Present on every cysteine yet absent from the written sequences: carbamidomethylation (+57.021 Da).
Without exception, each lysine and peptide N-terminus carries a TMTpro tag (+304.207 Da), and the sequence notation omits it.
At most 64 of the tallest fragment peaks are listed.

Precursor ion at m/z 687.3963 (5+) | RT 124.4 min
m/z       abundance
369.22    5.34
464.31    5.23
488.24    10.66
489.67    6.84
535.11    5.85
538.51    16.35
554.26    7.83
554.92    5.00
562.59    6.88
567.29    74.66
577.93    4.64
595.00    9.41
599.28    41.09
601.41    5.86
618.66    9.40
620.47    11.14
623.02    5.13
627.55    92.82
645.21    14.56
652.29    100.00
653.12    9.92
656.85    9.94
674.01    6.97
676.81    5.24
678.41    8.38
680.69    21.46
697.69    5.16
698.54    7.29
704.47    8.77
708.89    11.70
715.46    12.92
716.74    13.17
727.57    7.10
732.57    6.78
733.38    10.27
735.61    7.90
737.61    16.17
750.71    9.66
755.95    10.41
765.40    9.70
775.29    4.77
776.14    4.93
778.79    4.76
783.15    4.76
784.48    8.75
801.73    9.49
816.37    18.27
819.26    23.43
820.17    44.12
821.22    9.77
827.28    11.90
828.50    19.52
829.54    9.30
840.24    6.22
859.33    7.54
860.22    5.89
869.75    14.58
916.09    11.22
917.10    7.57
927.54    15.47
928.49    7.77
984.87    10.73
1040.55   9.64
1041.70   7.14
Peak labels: 819.26 [y18+++]; 828.50 [y7+]; 737.61 [b1+]; 927.54 [y8+]; 715.46 [y6+]; 916.09 [y13++]; 984.87 [y14++]; 488.24 [y4+]; 733.38 [y16+++ or b7++]; 1040.55 [y9+]; 829.54 [y7+ isotope]; 928.49 [y8+ isotope]; 1041.70 [y9+ isotope]; 601.41 [y5+]; 369.22 [b1++]; 464.31 [y8++]
Candidates:
- KQLEETQHDKDQLVLNIEALR (99%)
Modifications: only the fixed ones; Molecular formula: C132[13C]21H257N35[15N]6O46; Explained intensity: 20%; Cleavages seen: 10 of 20; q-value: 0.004; Source protein: Liprin-alpha-1 (PPFIA1, Q13136); Taxon: Homo sapiens; Precursor neutral mass: 3431.945 Da; Residues the ladder does not order: Q2-L3, E4-Q7, D9-Q12, E18-R21

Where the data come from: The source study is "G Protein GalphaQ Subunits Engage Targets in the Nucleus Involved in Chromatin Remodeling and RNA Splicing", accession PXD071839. Species sampled: Homo sapiens. The sample: strain: HEK293A; material: cells; extract: streptavidin pulldown of biotinylated proteins; multiplexed conditions: Galphaq(Q209L)-TurboID, Galphaq(wild type)-TurboID, TurboID-CaaX control. Enzymatic digestion was performed using trypsin. Instrument: Orbitrap Fusion (fragmentation by CID). Fragment m/z values are accurate only to about 0.5.